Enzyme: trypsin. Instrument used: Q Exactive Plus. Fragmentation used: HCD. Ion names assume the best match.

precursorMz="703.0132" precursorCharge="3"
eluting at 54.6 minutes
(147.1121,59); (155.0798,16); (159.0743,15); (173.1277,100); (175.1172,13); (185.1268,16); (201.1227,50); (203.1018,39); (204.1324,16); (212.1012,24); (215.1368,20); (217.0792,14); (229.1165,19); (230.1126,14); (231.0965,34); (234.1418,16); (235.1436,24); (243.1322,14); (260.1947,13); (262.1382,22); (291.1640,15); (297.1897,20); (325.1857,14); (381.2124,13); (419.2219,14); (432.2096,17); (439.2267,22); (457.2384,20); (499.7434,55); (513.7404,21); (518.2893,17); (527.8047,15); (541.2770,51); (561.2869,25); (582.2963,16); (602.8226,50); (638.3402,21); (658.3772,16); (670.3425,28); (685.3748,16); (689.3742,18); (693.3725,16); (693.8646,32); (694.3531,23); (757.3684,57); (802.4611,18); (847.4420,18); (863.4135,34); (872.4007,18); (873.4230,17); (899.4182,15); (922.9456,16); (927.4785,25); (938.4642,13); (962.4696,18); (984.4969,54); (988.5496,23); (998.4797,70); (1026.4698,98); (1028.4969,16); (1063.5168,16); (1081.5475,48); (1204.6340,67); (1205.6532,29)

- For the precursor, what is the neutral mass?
  The value is 2106.018 Da, the product of (m/z − 1.00728) and 3.

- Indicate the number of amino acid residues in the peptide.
  Length: 19 residues.

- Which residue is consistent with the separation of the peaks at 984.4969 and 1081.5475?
  Measured gap 97.0506 versus residue mass 97.0528: a match to proline (P).

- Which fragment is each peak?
  y1+ at 147.1121 | int PGG at 212.1012 | y2+ at 234.1418 | a2+ at 235.1436 | int PGGI at 325.1857 | y3+ at 381.2124 | b7++ at 432.2096 | b8++ at 513.7404 | y11++ at 541.2770 | b4+ at 582.2963 | y6+ at 670.3425 | y7+ at 757.3684 | b7+ at 863.4135 | y17++ at 922.9456 | y9+ at 927.4785 | y10+ at 984.4969 | a8+ at 998.4797 | b8+ at 1026.4698 | y11+ at 1081.5475

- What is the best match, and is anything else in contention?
  VYYRHSGYPGGISSTTFSK
Confidence: very strong, 99%

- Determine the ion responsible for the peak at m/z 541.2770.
  m/z 541.2770 is due to y11++, that is, the last 11 residues (PGGISSTTFSK), charge 2+.

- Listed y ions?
  y1, y2, y3, y6, y7, y9, y10, y11 and y17.

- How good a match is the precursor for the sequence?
  A theoretical m/z of 703.0130 puts the error at +0.3 ppm.

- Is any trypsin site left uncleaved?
  Yes; the enzyme missed 1, after R4.